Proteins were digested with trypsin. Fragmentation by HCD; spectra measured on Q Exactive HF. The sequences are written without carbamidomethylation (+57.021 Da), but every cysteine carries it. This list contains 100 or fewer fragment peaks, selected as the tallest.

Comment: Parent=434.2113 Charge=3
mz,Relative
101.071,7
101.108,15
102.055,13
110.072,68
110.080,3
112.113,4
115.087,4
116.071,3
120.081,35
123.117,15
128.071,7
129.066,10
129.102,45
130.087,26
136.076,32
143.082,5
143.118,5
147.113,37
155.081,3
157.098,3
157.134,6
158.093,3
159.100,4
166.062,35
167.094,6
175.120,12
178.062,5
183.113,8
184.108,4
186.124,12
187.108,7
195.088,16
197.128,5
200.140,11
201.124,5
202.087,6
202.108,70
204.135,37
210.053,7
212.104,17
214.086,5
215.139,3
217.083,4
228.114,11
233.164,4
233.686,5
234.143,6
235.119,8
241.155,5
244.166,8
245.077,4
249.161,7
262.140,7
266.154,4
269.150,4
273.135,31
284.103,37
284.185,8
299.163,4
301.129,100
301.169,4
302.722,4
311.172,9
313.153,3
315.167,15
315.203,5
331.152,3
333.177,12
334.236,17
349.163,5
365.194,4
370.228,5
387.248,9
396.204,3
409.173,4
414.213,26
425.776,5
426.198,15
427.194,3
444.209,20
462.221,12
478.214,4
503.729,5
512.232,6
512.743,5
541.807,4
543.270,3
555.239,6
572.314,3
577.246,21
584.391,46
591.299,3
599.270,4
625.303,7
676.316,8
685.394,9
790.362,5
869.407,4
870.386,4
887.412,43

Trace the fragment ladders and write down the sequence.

The 3+ precursor at m/z 434.2113 corresponds to a neutral mass of 1299.612 Da.

Here is the y series, read from the C-terminus and starting from water plus a proton (19.018):
y1 147.113: +128.095 = K
y2 204.135: +57.022 = G
y3 333.177: +129.042 = E
y4 462.221: +129.044 = E
y5 577.246: +115.025 = D
y6 676.316: +99.070 = V
y7 790.362: +114.046 = N
y8 887.412: +97.050 = P
Between the last y ion and the whole peptide (MH+): 413.21 = residues left unassigned

We read the b series from the N-terminus, starting from a proton (1.007):
b ion 414.213: +413.206 = residues left unassigned
b ion 625.303: +211.090 = tentatively N + P, order unknown

Sequence with mass gaps: [413.206]PNVDEEGK.

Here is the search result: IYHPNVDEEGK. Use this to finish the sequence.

413.206 = IYH (calculated 413.206)
Calculated mass 1299.610 Da; observed 1299.612 Da.

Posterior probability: 99%
Identified fragments: 101.108 is immonium K, 102.055 is immonium E, 110.072 is immonium H, 129.102 is y1-H2O, 130.087 is y1-NH3, 136.076 is immonium Y, 147.113 is y1, 167.094 is y3^2, 186.124 is y2-H2O, 187.108 is y2-NH3, 204.135 is y2, 249.161 is a2, 311.172 is int PNV, 313.153 is b5^2, 315.167 is y3-H2O, 333.177 is y3, 349.163 is int HPN, 396.204 is b3-H2O, 414.213 is b3, 426.198 is int PNVD, 444.209 is y8^2, 462.221 is y4, 503.729 is y9-H2O^2, 512.743 is y9^2, 555.239 is int PNVDE, 577.246 is y5, 625.303 is b5, 676.316 is y6, 790.362 is y7, 869.407 is y8-H2O, 870.386 is y8-NH3, 887.412 is y8